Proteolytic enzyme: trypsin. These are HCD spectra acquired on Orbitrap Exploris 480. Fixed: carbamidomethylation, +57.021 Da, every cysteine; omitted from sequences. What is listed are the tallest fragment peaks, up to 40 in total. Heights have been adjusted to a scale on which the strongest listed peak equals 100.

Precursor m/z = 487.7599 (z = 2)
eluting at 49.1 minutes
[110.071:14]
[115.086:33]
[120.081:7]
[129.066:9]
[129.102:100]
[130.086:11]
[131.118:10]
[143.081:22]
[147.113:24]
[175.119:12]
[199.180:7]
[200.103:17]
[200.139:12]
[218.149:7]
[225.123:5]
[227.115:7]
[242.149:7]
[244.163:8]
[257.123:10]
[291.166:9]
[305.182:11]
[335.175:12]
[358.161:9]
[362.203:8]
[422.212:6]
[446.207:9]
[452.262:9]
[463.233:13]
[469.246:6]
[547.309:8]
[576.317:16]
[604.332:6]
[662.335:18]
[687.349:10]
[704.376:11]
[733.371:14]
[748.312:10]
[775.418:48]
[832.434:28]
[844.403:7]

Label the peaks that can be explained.
147.113 y1+ +K
335.175 y3+ +GM
463.233 y4+ +Q
576.317 y5+ +I
704.376 y6+ +Q
775.418 y7+ +A
832.434 y8+ +G
143.081 b2+ +AA
200.103 b3+ +G
129.102 y1-H2O+
130.086 y1-NH3+
446.207 y4-NH3+
687.349 y6-NH3+
115.086 a2+
129.066 internal-AG
242.149 internal-QI
257.123 internal-GAQ

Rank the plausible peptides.
AAGAQIQGMK (99%)

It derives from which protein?
NAD(P) transhydrogenase, mitochondrial (Nnt, Q61941), residues 108 to 117; number of other genes with the same peptide: 1.

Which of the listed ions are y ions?
y1, y3, y4, y5, y6, y7 and y8.

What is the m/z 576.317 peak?
You are looking at y5+ at m/z 576.317, which corresponds to the last 5 residues (IQGMK), charge 1+.